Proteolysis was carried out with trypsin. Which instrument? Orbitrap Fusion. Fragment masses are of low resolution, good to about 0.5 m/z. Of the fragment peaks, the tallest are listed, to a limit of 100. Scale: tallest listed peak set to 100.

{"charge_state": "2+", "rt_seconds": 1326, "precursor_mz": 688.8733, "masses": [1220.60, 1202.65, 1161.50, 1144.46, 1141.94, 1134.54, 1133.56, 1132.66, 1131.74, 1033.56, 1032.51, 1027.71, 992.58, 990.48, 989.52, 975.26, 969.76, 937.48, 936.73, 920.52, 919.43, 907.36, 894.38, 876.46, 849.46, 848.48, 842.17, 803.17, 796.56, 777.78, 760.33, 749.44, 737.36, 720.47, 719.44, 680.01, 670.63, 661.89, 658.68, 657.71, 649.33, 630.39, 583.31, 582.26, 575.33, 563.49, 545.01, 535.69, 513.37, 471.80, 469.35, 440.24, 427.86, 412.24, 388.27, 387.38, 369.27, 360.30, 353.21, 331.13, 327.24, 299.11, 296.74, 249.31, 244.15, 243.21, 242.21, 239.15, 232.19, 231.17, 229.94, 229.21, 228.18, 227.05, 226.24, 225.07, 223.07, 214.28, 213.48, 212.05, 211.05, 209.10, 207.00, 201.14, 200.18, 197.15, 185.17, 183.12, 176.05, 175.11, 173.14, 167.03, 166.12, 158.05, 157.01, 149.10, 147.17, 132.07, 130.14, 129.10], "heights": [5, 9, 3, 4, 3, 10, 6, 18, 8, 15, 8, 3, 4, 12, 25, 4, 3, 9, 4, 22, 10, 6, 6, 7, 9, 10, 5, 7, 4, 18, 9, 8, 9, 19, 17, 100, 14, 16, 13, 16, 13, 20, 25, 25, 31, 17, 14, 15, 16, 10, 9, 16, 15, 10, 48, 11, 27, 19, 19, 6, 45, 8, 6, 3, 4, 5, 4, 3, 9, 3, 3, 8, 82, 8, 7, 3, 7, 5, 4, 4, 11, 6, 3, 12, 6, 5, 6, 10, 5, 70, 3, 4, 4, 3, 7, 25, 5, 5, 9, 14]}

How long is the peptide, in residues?
Residue count: 12.

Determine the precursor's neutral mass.
(m/z − 1.00728) × 2 = 1375.732 Da.

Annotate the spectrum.
175.11 (y1), 200.18 (a2), 211.05 (b2-NH3), 228.18 (b2), 327.24 (b3), 331.13 (y2), 369.27 (y6^2+), 388.27 (y3), 412.24 (a4), 440.24 (b4), 469.35 (y8^2+), 575.33 (y10^2+), 680.01 (p-H2O^2+), 719.44 (y6-H2O), 737.36 (y6), 749.44 (a7), 760.33 (b7-NH3), 848.48 (y7-H2O), 919.43 (y8-H2O), 937.48 (y8), 989.52 (b9), 990.48 (b9 iso1), 1032.51 (y9-H2O), 1033.56 (y9-NH3), 1202.65 (b11)

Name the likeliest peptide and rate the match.
VQVLAEHPDGRR
Conf.: very high

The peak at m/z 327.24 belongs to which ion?
The annotation at m/z 327.24 is b3, which stands for the first 3 residues (VQV), charge 1+.

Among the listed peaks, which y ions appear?
y1, y2, y3, y6, y8 and y10.

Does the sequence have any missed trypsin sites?
Cleavage did not occur after R11; the total is 1.

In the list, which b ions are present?
b2, b3, b4, b9 and b11.